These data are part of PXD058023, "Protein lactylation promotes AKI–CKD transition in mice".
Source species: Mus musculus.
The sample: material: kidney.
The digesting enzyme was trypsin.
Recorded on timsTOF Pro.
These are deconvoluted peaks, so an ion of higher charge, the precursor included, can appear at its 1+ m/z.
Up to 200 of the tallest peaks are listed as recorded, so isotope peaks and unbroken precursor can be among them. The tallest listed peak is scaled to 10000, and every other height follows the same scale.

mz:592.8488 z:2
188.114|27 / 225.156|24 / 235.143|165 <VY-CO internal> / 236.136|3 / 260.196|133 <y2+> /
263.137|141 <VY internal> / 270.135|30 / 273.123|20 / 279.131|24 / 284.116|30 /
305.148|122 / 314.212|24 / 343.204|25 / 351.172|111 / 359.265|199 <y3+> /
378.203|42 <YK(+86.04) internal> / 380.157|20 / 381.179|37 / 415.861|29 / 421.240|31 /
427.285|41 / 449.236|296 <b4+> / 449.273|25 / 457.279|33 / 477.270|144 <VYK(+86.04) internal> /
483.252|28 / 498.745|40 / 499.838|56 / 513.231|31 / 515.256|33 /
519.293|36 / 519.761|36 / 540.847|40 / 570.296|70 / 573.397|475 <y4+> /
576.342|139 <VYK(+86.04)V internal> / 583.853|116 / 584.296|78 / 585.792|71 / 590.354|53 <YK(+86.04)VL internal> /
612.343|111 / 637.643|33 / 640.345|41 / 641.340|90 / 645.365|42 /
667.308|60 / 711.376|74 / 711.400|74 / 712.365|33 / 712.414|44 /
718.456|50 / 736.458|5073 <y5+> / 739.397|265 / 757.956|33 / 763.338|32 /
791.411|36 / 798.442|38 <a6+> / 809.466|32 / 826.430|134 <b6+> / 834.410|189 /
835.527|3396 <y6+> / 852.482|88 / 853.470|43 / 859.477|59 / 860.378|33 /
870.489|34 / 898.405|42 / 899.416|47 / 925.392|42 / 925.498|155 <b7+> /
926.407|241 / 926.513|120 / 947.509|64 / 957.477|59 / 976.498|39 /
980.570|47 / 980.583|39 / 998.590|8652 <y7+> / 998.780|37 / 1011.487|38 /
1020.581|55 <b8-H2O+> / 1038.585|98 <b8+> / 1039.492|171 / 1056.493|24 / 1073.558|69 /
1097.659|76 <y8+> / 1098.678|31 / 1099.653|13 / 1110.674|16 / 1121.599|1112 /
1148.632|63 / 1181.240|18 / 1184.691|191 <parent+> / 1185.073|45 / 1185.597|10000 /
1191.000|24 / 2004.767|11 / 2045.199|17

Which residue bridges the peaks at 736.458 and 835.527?
The difference is 99.069, which corresponds to valine (V), residue mass 99.068.

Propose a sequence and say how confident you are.
1) SVYVYK(+86.04)VLK (90%)

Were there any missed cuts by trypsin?
It has none.

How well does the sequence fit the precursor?
The calculated m/z is 592.8499, so the error is -1.9 ppm.

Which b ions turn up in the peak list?
b4, b6, b7 and b8.